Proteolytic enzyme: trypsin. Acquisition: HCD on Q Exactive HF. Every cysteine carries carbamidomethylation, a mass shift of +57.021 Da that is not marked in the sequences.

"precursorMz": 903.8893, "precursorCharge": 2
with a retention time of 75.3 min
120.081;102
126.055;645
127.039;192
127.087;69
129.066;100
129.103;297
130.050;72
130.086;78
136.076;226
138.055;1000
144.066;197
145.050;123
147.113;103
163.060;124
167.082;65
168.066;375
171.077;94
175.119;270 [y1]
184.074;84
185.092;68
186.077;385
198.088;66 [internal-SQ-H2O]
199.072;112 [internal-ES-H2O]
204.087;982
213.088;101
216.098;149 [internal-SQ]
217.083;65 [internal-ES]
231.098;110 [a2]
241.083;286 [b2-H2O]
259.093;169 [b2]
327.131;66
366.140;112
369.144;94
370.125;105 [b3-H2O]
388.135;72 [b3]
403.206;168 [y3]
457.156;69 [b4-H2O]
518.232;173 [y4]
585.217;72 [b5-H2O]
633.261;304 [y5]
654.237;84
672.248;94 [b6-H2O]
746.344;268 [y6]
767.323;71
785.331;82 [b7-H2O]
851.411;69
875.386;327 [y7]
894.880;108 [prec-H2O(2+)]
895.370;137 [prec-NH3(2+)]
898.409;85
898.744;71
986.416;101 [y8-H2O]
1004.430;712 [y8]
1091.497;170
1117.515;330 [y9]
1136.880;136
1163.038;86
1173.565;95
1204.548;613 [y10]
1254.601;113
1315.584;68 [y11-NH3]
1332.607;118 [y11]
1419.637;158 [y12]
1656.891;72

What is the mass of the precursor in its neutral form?
By the relation M = (m/z − 1.00728) × 2, M is 1805.764 Da.

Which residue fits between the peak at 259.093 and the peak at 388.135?
The separation is 129.042, consistent with glutamate (E) at residue mass 129.043.

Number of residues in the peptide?
Length: 15 residues.

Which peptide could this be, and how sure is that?
EEESQSIEELDDNNR 99%

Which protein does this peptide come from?
Aspartyl/asparaginy/proline hydroxylase domain-containing protein (A0A8R2C9D2), residues 230 to 244; number of other genes with the same peptide: 3.

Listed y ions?
y1, y3, y4, y5, y6, y7, y8, y9, y10, y11 and y12.

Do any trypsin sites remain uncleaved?
None were missed.

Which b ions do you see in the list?
b2 and b3.